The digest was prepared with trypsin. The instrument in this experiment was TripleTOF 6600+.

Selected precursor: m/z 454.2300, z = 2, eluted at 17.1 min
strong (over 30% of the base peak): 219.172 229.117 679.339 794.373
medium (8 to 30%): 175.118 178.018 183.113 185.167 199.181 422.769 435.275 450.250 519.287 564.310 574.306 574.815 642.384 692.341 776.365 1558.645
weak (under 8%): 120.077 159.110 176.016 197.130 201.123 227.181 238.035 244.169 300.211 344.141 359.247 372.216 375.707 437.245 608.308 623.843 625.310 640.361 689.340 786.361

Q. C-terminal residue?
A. Arginine, i.e. R.

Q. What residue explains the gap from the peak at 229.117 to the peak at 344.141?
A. The gap comes to 115.024. The residue that fits is aspartate (D), residue mass 115.027.

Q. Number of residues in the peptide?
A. The peptide is 7 residues long.

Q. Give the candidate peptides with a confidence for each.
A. LDDEFIR, 98%

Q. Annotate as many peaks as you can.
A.
mz,ion
175.118,y_1
201.123,a_2
229.117,b_2
344.141,b_3
435.275,y_3
564.310,y_4
679.339,y_5
776.365,y_6-H2O
794.373,y_6

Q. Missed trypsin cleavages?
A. No missed sites.

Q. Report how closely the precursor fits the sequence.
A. Compared with the calculated m/z (454.2296), the error amounts to +0.8 ppm.

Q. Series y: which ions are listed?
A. y1, y3, y4, y5 and y6.